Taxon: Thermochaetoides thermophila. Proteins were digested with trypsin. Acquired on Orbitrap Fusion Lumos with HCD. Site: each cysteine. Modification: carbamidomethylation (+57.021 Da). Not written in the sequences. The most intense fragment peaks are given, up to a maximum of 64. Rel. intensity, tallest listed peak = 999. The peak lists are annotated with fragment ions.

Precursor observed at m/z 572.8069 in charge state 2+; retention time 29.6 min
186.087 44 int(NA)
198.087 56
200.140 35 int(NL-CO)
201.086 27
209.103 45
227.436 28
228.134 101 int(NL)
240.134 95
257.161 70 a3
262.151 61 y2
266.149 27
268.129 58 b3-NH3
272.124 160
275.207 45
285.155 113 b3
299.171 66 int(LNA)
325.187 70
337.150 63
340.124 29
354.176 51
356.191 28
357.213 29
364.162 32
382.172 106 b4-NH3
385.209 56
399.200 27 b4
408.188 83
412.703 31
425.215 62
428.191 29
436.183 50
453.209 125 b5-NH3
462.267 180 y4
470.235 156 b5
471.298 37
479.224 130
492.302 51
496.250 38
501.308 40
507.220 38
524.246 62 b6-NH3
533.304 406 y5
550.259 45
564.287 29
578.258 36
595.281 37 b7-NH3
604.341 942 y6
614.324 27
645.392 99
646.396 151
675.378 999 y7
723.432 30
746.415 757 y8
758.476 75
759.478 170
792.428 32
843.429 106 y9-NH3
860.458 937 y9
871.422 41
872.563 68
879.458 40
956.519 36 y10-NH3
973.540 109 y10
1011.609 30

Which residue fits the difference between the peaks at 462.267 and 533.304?
The peaks are 71.037 apart, matching alanine (A) with residue mass 71.037.

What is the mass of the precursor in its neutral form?
1143.599 Da. Working: subtract the proton mass 1.00728 from the m/z, then multiply by 2.

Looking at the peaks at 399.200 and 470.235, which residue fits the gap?
The peaks are 71.035 apart, matching alanine (A) with residue mass 71.037.

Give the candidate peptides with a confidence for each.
{"GNLNAAAASLSR": 0.99}
Likely co-fragmented peptide: AAELIGEAIKK [z=2] - b3 272.124, y2 275.207, b4 385.209, y6 645.392, y7 758.476